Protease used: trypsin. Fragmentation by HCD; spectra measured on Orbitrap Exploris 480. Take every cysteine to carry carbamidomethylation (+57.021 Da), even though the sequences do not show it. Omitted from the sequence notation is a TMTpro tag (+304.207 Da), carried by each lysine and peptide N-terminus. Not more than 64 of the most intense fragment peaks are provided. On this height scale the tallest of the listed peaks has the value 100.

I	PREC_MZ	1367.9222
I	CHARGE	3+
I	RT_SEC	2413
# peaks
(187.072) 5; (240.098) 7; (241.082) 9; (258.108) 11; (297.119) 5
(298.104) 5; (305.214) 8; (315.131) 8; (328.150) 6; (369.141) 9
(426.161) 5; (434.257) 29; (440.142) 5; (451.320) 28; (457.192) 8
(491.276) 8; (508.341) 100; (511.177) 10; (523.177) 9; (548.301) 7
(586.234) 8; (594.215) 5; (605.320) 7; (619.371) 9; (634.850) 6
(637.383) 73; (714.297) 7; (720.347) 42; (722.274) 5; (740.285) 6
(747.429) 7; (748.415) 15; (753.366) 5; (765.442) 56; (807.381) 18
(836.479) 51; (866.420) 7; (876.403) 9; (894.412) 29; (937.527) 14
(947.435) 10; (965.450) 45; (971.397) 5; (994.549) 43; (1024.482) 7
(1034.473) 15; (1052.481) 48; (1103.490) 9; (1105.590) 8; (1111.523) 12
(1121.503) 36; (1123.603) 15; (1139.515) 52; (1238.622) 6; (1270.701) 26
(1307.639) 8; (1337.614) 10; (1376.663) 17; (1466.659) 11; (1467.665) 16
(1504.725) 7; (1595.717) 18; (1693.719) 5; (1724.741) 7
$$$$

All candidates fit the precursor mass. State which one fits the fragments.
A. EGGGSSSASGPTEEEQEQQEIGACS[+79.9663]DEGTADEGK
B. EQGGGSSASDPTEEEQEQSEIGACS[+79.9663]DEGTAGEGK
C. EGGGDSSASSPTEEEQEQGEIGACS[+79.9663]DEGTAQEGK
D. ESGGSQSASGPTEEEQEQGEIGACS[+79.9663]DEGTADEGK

The answer is C, EGGGDSSASSPTEEEQEQGEIGACS[+79.9663]DEGTAQEGK. Totals of matched b and y ions: 9 for A, 5 for B, 22 for C and 4 for D.

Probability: 99%
Fragment annotation: y2 508.34; y3 637.38; y4 765.44; b10 1139.52; y5 836.48; b9 1052.48; b8 965.45; y7 994.55; b5 720.35; b10-H2O 1121.50; b1 434.26; b7 894.41; y1 451.32; b6 807.38; y11-H3PO4 1467.67; y4-NH3 748.42; b9-H2O 1034.47; y6 937.53; a10 1111.52; b13 1466.66; internal EQ 258.11; b12 1337.61; b8-H2O 947.44; b7-H2O 876.40; y3-H2O 619.37; intact tag 305.21; internal PTEEE 586.23; internal EQG 315.13; internal PTEE 457.19; y10-H3PO4 1307.64; b2 491.28; y8-H2O 1105.59; b3 548.30; y4-H2O 747.43; internal EQ-H2O 240.10; a9 1024.48; b4 605.32; a7 866.42; b15 1724.74; internal PTEEEQ 714.30; y9 1238.62; internal PTE 328.15; internal EQG-H2O 297.12; internal GE 187.07; y13 1693.72